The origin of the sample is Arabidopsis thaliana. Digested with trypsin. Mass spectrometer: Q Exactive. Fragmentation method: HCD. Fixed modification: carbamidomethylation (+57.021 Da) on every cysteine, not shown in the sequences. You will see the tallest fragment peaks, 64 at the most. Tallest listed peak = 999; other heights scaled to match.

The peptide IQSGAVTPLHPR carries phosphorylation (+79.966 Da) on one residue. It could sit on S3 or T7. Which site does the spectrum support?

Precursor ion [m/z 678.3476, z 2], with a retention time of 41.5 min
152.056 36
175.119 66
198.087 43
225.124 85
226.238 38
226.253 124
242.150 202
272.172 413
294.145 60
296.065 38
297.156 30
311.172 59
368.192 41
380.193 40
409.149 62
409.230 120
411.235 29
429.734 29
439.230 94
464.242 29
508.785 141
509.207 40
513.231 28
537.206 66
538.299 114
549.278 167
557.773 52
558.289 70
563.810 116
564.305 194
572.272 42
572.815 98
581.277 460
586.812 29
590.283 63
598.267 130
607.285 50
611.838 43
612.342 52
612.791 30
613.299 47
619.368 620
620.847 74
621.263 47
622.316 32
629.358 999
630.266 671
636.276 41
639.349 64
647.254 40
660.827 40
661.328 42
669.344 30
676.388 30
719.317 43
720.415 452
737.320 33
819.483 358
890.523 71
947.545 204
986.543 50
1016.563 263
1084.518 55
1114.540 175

Answer: S3 (IQS(ph)GAVTPLHPR). Fits S3, not T7: y6 at 720.415, y7 at 819.483 and y9 at 947.545.

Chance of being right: 0.99
Identified fragments: 175.119 y1; 225.124 b2-NH3; 242.150 b2; 272.172 y2; 296.065 QS(ph) internal; 311.172 b3-H3PO4; 368.192 b4-H3PO4; 409.149 b3; 409.230 y3; 439.230 b5-H3PO4; 508.785 y10-H3PO4^2+; 537.206 b5; 538.299 b6-H3PO4; 557.773 y10^2+; 572.815 y11-H3PO4^2+; 619.368 y5; 629.358 precursor-H3PO4^2+; 636.276 b6; 639.349 b7-H3PO4; 669.344 precursor-H2O^2+; 719.317 b7-H2O; 720.415 y6; 737.320 b7; 819.483 y7; 890.523 y8; 947.545 y9; 986.543 b10-H3PO4; 1016.563 y10-H3PO4; 1084.518 b10; 1114.540 y10